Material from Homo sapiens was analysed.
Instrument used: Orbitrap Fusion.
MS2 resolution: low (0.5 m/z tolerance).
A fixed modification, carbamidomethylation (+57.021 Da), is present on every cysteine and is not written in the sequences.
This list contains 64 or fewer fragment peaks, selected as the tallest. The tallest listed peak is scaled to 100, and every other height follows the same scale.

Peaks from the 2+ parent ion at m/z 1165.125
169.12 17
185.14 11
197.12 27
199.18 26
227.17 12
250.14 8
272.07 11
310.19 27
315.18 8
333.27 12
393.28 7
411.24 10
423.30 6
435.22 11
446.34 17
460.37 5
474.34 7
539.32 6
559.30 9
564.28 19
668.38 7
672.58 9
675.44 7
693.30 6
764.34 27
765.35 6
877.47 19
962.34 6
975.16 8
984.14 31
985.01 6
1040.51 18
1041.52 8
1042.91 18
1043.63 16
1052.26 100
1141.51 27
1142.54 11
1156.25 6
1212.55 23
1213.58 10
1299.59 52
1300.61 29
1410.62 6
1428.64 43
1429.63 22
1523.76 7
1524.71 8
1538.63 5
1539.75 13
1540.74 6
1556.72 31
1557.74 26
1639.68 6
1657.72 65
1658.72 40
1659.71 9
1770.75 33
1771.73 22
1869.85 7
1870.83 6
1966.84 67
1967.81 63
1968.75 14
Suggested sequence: IIK[+8.0142]PVLTQESATYIAEEYSR[+10.0083] (confidence 99%)
PTMs: a heavy SILAC label on K3 and a heavy SILAC label on R20
Chemical formula: C92[13C]12H167N19[15N]6O34
Calculated monoisotopic mass: 2328.2332 Da
Measured neutral mass: 2328.235 Da
Stretches of unproven order: none
Peak identities: 185.14: y1 | 199.18: a2 | 227.17: b2 | 272.07: y2 | 435.22: y3 | 460.37: b4 | 559.30: b5 | 564.28: y4 | 672.58: b6 | 693.30: y5 | 764.34: y6 | 765.35: y6 iso1 | 877.47: y7 | 975.16: y17-H2O++ | 984.14: y17++ | 1040.51: y8 | 1041.52: y8 iso1 | 1052.26: y18++ | 1141.51: y9 | 1142.54: y9 iso1 | 1156.25: p-H2O++ | 1212.55: y10 | 1213.58: y10 iso1 | 1299.59: y11 | 1300.61: y11 iso1 | 1410.62: y12-H2O | 1428.64: y12 | 1429.63: y12 iso1 | 1538.63: y13-H2O | 1539.75: y13-NH3 | 1540.74: y13-NH3 iso1 | 1556.72: y13 | 1557.74: y13 iso1 | 1639.68: y14-H2O | 1657.72: y14 | 1658.72: y14 iso1 | 1770.75: y15 | 1771.73: y15 iso1 | 1869.85: y16 | 1870.83: y16 iso1 | 1966.84: y17 | 1967.81: y17 iso1